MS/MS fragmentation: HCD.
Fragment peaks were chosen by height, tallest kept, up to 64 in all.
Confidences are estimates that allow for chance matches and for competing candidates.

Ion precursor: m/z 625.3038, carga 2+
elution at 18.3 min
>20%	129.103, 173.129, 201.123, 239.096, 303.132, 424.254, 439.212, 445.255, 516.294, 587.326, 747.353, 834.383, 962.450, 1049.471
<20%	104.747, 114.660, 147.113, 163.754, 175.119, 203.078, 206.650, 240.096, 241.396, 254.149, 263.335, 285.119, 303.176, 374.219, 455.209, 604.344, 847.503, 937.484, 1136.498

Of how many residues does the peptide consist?
Residue count: 13.

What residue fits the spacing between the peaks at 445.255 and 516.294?
A gap of 71.039 fits alanine (A), residue mass 71.037.

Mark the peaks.
173.129 a2, 175.119 y1, 201.123 b2, 303.132 int(SSGA), 303.176 y2, 374.219 y3, 445.255 y4, 516.294 y5, 587.326 y6, 747.353 y7, 834.383 y8, 962.450 y10, 1049.471 y11, 1136.498 y12

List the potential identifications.
LSSGASC(cam)AAAAQR (high)

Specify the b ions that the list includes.
b2.

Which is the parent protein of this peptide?
Inositol 1,4,5-trisphosphate-gated calcium channel ITPR3 (ITPR3, Q14573), residues 1552 to 1564.

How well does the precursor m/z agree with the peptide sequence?
Since the calculated m/z is 625.3013, the error works out to +4.0 ppm.

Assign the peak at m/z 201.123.
The peak at m/z 201.123 belongs to b2, i.e. the first 2 residues (LS), charge 1+.